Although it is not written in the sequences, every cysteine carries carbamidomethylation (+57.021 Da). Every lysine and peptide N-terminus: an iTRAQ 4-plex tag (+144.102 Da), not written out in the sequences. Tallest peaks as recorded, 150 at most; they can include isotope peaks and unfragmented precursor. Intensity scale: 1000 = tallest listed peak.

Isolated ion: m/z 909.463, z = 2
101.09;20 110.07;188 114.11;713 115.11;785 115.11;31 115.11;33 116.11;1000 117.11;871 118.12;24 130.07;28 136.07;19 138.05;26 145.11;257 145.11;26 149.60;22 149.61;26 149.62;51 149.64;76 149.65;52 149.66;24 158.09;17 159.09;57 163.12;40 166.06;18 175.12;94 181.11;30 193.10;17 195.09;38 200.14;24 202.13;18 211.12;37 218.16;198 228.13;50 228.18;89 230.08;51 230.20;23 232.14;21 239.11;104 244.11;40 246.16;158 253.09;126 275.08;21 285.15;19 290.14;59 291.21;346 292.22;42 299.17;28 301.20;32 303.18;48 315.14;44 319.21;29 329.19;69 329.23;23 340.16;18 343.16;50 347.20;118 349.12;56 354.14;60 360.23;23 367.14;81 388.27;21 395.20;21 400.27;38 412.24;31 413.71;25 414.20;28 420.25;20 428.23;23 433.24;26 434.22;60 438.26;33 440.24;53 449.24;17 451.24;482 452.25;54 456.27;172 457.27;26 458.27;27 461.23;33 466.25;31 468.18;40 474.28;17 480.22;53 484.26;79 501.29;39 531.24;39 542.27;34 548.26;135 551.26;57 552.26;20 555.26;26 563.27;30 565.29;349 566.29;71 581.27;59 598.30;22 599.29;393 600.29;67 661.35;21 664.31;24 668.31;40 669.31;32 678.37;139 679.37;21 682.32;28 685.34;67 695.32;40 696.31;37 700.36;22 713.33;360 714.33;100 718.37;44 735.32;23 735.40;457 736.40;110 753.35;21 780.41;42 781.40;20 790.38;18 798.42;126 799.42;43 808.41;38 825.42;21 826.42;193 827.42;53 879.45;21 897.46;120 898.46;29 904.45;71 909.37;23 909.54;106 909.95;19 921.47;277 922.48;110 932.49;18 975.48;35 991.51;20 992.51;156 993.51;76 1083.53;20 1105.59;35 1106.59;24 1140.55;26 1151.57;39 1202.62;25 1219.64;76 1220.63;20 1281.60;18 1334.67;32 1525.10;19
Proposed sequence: TTHDNLAWGLNCK
Assignment confidence: confident, 99%
Lower-ranked matches: n/a
Molecular formula: C73[13C]6H124N22[15N]2O23S
Theoretical neutral mass: 1816.9134 Da
Share of listed intensity explained: 83%
Cleavages seen: 12 of 12
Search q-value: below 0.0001
Source protein: Tektin-like protein 1 (Tektl1, Q9D4K7)
Species: Mus musculus
Neutral mass: 1816.911 Da
Matched peaks:
116.11: reporter ion
117.11: reporter ion
115.11: reporter ion
114.11: reporter ion
451.24: y2
735.40: y5
599.29: b4
713.33: b5
565.29: y3
291.21: y1
921.47: y6
145.11: whole tag
218.16: a1
826.42: b6
110.07: imm. H
456.27: a3
246.16: b1
992.51: y7
678.37: y4
548.26: y3-NH3
798.42: a6
253.09: HD internal
897.46: b7
347.20: b2
736.40: y5 isotope
922.48: y6 isotope
239.11: TH internal
714.33: b5 isotope
367.14: HDN internal
484.26: b3
993.51: y7 isotope
1219.64: y9
566.29: y3 isotope
904.45: y6-NH3
329.19: b2-H2O
685.34: a5
600.29: b4 isotope
354.14: THD internal
434.22: y2-NH3
159.09: imm. W
452.25: y2 isotope
827.42: b6 isotope
480.22: HDNL internal
230.08: DN internal
228.13: NL internal
343.16: DNL internal
315.14: AWG internal
718.37: y5-NH3
799.42: a6 isotope
292.22: y1 isotope
244.11: WG internal
468.18: THDN internal
695.32: b5-H2O
808.41: b6-H2O
211.12: TH-CO internal
696.31: b5-NH3
975.48: y7-NH3
1105.59: y8
542.27: b8++
115.11: reporter ion
1334.67: y10
115.11: reporter ion
466.25: b3-H2O
898.46: b7 isotope
319.21: a2
414.20: DNLA internal
299.17: NLA internal
1140.55: b9
433.24: y2-H2O
457.27: a3 isotope
1202.62: y9-NH3
413.71: b6++
200.14: NL-CO internal
118.12: reporter ion isotope
1106.59: y8 isotope
428.23: LAWG internal
679.37: y4 isotope
275.08: NC internal
661.35: y4-NH3
879.45: b7-H2O
1083.53: b8
1220.63: y9 isotope
285.15: GLN internal

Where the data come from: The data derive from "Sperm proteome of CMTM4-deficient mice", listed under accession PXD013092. Sample origin: Mus musculus. The sample: material: sperm; itraq mix: Cmtm4 knockout and wild type. The digesting enzyme was trypsin. The peptides were measured on Q Exactive.